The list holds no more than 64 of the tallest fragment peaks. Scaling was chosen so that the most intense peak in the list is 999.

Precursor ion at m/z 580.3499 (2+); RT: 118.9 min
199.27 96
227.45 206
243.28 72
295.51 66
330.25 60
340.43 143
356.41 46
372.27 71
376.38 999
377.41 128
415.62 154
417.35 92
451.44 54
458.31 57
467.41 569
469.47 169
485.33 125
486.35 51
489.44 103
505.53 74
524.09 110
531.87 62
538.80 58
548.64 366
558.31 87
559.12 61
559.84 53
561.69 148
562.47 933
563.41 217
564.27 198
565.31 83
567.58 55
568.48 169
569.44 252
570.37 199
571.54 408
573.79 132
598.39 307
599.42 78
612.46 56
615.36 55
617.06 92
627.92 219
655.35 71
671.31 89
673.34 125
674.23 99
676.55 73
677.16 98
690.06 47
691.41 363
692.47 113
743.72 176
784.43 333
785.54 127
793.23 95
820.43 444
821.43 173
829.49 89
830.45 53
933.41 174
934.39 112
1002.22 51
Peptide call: ILIEEWK[+229.1629]
Confidence: 0.99
Chemical formula: C53[13C]4H91N10[15N]O14; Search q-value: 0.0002; Protein match: Glucosidase 2 subunit beta (Prkcsh, O08795); Taxon: Mus musculus; Observed mass: 1158.685 Da
Ions assigned:
199.27 96 a2+
227.45 206 b2+
243.28 72 none
295.51 66 none
330.25 60 none
340.43 143 b3+
356.41 46 none
372.27 71 none
376.38 999 y1+
377.41 128 y1+ isotope
415.62 154 none
417.35 92 none
451.44 54 b4-H2O+
458.31 57 none
467.41 569 y5++
469.47 169 b4+
485.33 125 none
486.35 51 none
489.44 103 none
505.53 74 none
524.09 110 y6++
531.87 62 none
538.80 58 none
548.64 366 none
558.31 87 none
559.12 61 none
559.84 53 none
561.69 148 none
562.47 933 y2+
563.41 217 y2+ isotope
564.27 198 none
565.31 83 none
567.58 55 none
568.48 169 none
569.44 252 none
570.37 199 none
571.54 408 precursor-H2O++
573.79 132 none
598.39 307 b5+
599.42 78 b5+ isotope
612.46 56 none
615.36 55 none
617.06 92 none
627.92 219 none
655.35 71 none
671.31 89 none
673.34 125 none
674.23 99 none
676.55 73 none
677.16 98 none
690.06 47 none
691.41 363 y3+
692.47 113 y3+ isotope
743.72 176 none
784.43 333 b6+
785.54 127 b6+ isotope
793.23 95 none
820.43 444 y4+
821.43 173 y4+ isotope
829.49 89 none
830.45 53 none
933.41 174 y5+
934.39 112 y5+ isotope
1002.22 51 none

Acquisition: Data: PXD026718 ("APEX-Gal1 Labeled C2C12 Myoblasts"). The sample was obtained from Mus musculus. Lysate methanol-precipitated, dissolved in urea, reduced with TCEP, alkylated with iodoacetamide, biotinylated proteins enriched on streptavidin beads, trypsin digested, TMT labeled and pooled; EASY PepMap RSLC C18 nanoLC on Orbitrap Fusion Tribrid. Conditions of this sample: strain: C2C12; material: myoblast cells; treatment: APEX-galectin-1 proximity labeling; extract: streptavidin enrichment of biotinylated proteins. Protease for the digest: trypsin. Tandem mass spectra were obtained on Orbitrap Fusion by means of CID fragmentation. Fragments were measured at unit resolution, so match them within 0.5 m/z.